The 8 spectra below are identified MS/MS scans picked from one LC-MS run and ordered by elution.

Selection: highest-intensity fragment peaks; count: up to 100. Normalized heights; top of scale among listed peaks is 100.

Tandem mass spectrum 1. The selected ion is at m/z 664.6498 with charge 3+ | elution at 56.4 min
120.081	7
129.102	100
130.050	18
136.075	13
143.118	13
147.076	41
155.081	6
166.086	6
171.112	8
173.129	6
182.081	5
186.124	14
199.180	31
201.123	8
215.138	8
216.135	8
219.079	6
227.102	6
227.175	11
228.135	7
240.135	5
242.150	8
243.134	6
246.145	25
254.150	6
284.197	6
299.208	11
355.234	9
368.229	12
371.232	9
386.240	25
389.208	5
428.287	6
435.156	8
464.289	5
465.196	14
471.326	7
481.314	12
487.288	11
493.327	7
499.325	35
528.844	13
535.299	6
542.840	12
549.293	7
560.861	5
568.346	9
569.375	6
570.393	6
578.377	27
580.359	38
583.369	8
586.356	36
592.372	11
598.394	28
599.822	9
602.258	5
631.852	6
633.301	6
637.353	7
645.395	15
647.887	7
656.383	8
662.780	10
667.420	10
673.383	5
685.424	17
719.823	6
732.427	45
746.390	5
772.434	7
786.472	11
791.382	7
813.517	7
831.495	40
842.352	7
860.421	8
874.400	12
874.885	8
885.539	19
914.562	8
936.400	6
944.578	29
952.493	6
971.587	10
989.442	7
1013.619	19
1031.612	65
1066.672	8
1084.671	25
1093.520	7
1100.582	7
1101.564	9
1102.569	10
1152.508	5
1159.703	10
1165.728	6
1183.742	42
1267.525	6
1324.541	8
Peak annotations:
182.081,y_1 +Y
465.196,y_4 +PEG
602.258,y_5 +H
874.400,y_8 +SGK
989.442,y_9 +D
1152.508,y_10 +Y
1267.525,y_11 +D
1324.541,y_12 +G
662.780,y_12^2
227.175,b_2 +IL
355.234,b_3 +Q
874.885,y_16-17^2
199.180,a_2
136.075,Y immonium
Possible identities:
1. ILQAEIGDYDSGKHPEGY [0.90]
Mods: none | Mass error: +0.2 ppm | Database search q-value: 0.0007 | Precursor neutral mass: 1990.928 Da

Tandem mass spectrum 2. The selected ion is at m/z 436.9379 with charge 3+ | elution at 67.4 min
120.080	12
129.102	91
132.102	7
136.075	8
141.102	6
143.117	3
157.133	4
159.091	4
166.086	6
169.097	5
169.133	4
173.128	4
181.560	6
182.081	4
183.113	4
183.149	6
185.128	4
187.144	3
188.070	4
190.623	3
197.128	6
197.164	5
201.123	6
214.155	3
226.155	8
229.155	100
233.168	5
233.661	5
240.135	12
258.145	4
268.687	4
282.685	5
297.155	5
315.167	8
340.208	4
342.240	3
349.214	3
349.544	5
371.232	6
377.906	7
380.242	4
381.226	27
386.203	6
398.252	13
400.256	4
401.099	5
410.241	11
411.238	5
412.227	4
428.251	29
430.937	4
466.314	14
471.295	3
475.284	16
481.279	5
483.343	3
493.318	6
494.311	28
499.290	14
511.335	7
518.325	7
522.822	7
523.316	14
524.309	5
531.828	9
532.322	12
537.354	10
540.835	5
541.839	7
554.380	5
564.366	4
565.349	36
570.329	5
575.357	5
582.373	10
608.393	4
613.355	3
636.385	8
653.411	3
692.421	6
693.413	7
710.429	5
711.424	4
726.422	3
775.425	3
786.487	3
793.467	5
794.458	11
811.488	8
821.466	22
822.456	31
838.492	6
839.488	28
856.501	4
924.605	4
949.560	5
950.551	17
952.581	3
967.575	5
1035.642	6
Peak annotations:
132.102,y_1 +L
229.155,y_2 +P
342.240,y_3 +I
398.252,b_3 +QLR
511.335,b_4 +I
582.373,b_5 +A
653.411,b_6 +A
710.429,b_7 +G
967.575,b_9 +EK
540.835,b_10^2 +I
380.242,b_3-18
381.226,b_3-17
190.623,b_3-18^2
493.318,b_4-18
494.311,b_4-17
564.366,b_5-18
565.349,b_5-17
282.685,b_5-18^2
636.385,b_6-17
692.421,b_7-18
693.413,b_7-17
821.466,b_8-18
822.456,b_8-17
411.238,b_8-18^2
949.560,b_9-18
950.551,b_9-17
475.284,b_9-18^2
531.828,b_10-18^2
532.322,b_10-17^2
214.155,a_2
483.343,a_4
554.380,a_5
430.937,precursor-18^3
157.133,internal-IA-28
185.128,internal-IA
240.135,internal-EK-18
258.145,internal-EK
297.155,internal-GEK-18
315.167,internal-GEK
371.232,internal-EKI
386.203,internal-AGEK
428.251,internal-GEKI
Possible identities:
1. QLRIAAGEKIPL [0.99]
Mods: none | Mass error: -0.5 ppm | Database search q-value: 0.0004 | Precursor neutral mass: 1307.792 Da

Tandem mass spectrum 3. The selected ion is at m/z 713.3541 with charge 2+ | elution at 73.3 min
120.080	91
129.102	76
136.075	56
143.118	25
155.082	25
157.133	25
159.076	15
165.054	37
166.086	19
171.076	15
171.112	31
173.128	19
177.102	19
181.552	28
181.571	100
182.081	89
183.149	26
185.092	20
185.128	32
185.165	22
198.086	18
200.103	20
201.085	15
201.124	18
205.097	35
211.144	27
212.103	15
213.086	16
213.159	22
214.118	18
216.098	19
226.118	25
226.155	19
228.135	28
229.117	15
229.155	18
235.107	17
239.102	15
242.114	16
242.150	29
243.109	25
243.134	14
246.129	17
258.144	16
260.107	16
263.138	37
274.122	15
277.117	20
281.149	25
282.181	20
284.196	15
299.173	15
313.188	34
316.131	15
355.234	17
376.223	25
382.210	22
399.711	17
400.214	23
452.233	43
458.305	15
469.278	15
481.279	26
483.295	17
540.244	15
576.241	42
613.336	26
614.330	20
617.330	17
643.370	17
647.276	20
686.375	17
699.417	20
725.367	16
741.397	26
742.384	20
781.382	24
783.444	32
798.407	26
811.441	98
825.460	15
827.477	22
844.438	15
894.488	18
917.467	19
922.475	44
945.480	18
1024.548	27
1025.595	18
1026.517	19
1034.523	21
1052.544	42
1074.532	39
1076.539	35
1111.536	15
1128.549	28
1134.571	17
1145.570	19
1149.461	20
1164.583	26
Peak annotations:
182.081,y_1 +Y
281.149,y_2 +V
185.128,b_2 +LA
313.188,b_3 +Q
400.214,b_4 +S
613.336,b_6 +VN
741.397,b_7 +Q
798.407,b_8 +G
945.480,b_9 +F
1074.532,b_10 +E
1145.570,b_11 +A
263.138,y_2-18
382.210,b_4-18
481.279,b_5-18
781.382,b_8-17
1128.549,b_11-17
157.133,a_2
120.080,F immonium
136.075,Y immonium
Possible identities:
1. LAQSVNQGFEAVY [0.99]
Mods: none | Mass error: +0.0 ppm | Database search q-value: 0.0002 | Precursor neutral mass: 1424.694 Da

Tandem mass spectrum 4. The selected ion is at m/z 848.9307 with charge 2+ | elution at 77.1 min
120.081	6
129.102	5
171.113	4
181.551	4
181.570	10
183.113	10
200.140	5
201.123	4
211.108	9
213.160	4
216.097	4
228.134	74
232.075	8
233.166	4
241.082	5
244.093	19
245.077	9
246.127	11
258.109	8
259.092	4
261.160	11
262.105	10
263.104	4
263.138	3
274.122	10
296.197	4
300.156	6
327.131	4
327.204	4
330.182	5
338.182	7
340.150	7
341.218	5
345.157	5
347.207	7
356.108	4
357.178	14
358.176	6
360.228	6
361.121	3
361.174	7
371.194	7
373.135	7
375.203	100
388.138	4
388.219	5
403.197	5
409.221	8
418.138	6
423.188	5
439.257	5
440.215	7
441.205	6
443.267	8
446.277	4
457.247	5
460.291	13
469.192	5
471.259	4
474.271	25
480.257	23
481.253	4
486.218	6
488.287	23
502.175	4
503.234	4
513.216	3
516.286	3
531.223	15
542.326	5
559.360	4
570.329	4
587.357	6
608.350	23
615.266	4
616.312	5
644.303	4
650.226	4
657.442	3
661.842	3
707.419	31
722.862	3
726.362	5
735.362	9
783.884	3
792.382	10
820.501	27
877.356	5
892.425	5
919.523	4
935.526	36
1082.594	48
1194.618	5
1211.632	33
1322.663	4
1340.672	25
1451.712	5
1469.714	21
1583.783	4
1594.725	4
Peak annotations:
338.182,y_2 +RY
409.221,y_3 +A
480.257,y_4 +A
608.350,y_5 +K
707.419,y_6 +V
820.501,y_7 +I
935.526,y_8 +D
1082.594,y_9 +F
1211.632,y_10 +E
1340.672,y_11 +E
1469.714,y_12 +E
735.362,y_12^2
1583.783,y_13 +N
792.382,y_13^2
228.134,b_2 +LN
357.178,b_3 +E
486.218,b_4 +E
615.266,b_5 +E
877.356,b_7 +FD
1194.618,y_10-17
1322.663,y_11-18
661.842,y_11-18^2
1451.712,y_12-18
726.362,y_12-18^2
783.884,y_13-17^2
211.108,b_2-17
340.150,b_3-17
469.192,b_4-17
200.140,a_2
213.160,internal-IV
216.097,internal-NE-28
241.082,internal-EE-18
244.093,internal-NE
259.092,internal-EE
263.104,internal-FD
373.135,internal-NEE
502.175,internal-NEEE
120.081,F immonium
Possible identities:
1. LNEEEFDIVKAARY [0.99]
Mods: none | Mass error: +0.0 ppm | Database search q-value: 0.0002 | Precursor neutral mass: 1695.847 Da

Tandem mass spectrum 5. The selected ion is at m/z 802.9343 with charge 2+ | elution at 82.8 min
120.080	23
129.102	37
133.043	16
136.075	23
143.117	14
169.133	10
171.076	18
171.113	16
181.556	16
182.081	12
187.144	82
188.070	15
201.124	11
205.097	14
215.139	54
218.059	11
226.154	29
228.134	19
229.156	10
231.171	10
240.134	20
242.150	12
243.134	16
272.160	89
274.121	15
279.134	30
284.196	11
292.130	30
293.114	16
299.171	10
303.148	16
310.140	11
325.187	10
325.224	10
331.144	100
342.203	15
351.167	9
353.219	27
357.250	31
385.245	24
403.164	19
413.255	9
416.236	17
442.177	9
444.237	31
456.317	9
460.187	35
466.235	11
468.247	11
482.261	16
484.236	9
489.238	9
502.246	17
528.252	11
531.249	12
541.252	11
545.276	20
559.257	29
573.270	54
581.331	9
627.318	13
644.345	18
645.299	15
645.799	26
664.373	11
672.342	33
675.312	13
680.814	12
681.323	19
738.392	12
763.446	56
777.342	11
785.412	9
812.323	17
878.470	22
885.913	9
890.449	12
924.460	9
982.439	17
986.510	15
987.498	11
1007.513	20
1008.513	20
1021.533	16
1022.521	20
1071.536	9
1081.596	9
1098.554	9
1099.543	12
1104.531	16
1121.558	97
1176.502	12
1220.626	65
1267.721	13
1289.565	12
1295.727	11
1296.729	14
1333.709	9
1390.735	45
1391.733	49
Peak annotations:
182.081,y_1 +Y
310.140,y_2 +Q
664.373,y_5 +RVV
763.446,y_6 +V
878.470,y_7 +D
1007.513,y_8 +E
1121.558,y_9 +N
1220.626,y_10 +V
1333.709,y_11 +L
1390.735,y_12 +G
215.139,b_2 +TL
272.160,b_3 +G
385.245,b_4 +L
1295.727,b_12
292.130,y_2-18
293.114,y_2-17
1104.531,y_9-17
581.331,b_6-17
924.460,b_9-17
187.144,a_2
357.250,a_4
284.196,internal-LGL
136.075,Y immonium
1008.513,y_8 M+1
1296.729,b_12 M+1
1391.733,y_12 M+1
Possible identities:
1. TLGLVNEDVRVVQY [0.99]
Mods: none | Mass error: -1.8 ppm | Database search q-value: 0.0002 | Precursor neutral mass: 1603.854 Da

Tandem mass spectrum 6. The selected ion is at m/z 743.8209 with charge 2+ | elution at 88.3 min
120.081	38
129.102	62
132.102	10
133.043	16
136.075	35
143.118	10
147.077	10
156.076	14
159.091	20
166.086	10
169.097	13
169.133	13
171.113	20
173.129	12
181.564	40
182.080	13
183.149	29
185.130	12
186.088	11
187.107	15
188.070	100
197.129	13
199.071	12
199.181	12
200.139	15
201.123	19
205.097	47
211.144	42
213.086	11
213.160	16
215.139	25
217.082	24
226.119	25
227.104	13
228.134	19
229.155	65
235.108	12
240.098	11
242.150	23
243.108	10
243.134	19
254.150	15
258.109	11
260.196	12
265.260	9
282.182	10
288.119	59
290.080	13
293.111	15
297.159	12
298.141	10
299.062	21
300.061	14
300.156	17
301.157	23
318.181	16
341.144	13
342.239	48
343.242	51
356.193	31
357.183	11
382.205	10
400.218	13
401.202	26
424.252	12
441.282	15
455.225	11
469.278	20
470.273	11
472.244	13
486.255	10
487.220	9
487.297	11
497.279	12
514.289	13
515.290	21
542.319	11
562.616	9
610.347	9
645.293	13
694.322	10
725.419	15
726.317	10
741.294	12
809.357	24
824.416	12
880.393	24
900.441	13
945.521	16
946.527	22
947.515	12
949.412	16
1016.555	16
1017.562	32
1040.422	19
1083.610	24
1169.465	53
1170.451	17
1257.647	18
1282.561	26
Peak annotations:
205.097,y_1 +W
318.181,y_2 +L
694.322,b_6
809.357,b_7 +D
880.393,b_8 +A
1040.422,b_9 +C[+57.0215]
1169.465,b_10 +E
1282.561,b_11 +L
120.081,F immonium
133.043,C(cam) immonium
159.091,W immonium
Possible identities:
1. KMFSEADAC[+57.0215]ELW [0.90]
Mods: carbamidomethylation on C9 | Mass error: +0.3 ppm | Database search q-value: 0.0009 | Precursor neutral mass: 1485.627 Da

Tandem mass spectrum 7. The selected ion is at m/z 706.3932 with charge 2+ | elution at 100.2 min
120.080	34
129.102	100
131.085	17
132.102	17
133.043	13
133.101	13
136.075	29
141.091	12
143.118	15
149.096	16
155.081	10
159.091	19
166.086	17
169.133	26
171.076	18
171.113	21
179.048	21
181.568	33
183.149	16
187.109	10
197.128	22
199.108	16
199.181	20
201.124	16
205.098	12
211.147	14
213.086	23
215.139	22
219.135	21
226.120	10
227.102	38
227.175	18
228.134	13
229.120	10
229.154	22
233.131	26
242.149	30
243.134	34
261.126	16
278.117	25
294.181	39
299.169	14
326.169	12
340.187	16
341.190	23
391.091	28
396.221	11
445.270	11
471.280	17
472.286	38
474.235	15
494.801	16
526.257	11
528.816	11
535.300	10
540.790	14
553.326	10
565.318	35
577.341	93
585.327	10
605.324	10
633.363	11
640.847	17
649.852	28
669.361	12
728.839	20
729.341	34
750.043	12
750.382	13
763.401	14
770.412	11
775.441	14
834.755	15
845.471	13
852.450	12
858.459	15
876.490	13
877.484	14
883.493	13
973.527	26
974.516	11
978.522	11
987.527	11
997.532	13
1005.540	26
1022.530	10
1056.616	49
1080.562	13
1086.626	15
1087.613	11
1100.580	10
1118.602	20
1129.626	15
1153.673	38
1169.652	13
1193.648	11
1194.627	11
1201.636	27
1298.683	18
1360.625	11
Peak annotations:
132.102,y_1 +L
219.135,y_2 +S
845.471,y_7
973.527,y_8 +Q
1086.626,y_9 +I
1201.636,y_10 +D
1298.683,y_11 +P
649.852,y_11^2
211.147,b_2 +LP
326.169,b_3 +D
852.450,b_7
1193.648,b_10 +LVE
640.847,b_11^2 +S
201.124,y_2-18
535.300,y_9-17^2
183.149,a_2
Possible identities:
1. LPDIQERLVESL [0.90]
Mods: none | Mass error: +0.0 ppm | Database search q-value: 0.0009 | Precursor neutral mass: 1410.772 Da
Likely also present: LETGKITDFIKF (2+, m/z 706.40): y_1 166.086, b_2 243.134, y_2 294.181, y_5 669.361, y_6 770.412, b_8 858.459, y_7 883.493, b_10 1118.602, y_10 1169.652

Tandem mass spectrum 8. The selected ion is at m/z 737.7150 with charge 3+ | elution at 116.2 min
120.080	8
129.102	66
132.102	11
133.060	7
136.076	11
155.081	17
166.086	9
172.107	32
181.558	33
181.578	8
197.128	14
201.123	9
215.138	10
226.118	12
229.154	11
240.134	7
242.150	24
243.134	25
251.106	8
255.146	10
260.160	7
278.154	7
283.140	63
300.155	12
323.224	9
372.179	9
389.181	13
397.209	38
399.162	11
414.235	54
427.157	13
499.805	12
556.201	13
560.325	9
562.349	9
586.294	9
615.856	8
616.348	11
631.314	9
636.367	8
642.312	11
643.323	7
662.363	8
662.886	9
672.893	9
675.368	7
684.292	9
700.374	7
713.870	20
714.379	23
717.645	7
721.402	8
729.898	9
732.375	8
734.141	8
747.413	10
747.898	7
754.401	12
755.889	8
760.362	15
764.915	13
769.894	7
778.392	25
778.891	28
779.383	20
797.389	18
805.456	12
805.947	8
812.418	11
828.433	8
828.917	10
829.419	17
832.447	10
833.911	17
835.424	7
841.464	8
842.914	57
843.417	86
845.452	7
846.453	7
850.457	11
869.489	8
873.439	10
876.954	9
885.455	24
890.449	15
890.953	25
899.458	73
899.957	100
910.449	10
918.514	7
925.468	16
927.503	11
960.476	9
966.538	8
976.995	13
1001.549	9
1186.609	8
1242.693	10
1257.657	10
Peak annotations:
132.102,y_1 +L
260.160,y_2 +Q
414.235,y_4 +PG
427.157,b_4
556.201,b_5 +E
684.292,b_6 +K
925.468,b_8 +LK
713.870,b_12^2
778.392,b_13^2 +E
842.914,b_14^2 +E
899.458,b_15^2 +L
242.150,y_2-18
243.134,y_2-17
300.155,y_3-17
397.209,y_4-17
833.911,b_14-18^2
890.449,b_15-18^2
399.162,a_4
283.140,internal-PGQ
372.179,internal-LEE
389.181,internal-PQY
631.314,internal-PQYLE
136.076,Y immonium
778.891,b_13^2 M+1
843.417,b_14^2 M+1
890.953,b_15-18^2 M+1
899.957,b_15^2 M+1
Possible identities:
1. SSDHEKLKPQYLEELPGQL [0.99]
Mods: none | Mass error: +0.6 ppm | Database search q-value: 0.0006 | Precursor neutral mass: 2210.123 Da

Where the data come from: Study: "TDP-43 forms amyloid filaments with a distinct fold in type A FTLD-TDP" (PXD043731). Sample organism: Homo sapiens. The study determines cryo-EM structures of assembled TDP-43 filaments from prefrontal cortex of individuals with type A FTLD-TDP. Mass spectrometry of the sarkosyl-insoluble, pronase-treated filament fraction was used to identify post-translational modifications of assembled TDP-43. The two runs are STAGE-tip fractions of chymotryptic digests; there is no control group. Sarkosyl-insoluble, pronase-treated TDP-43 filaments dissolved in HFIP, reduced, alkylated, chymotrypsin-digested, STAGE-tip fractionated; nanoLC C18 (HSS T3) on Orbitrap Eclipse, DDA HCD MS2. Protease used: chymotrypsin. The peptide ions were fragmented by HCD; the mass spectrometer was Orbitrap Eclipse.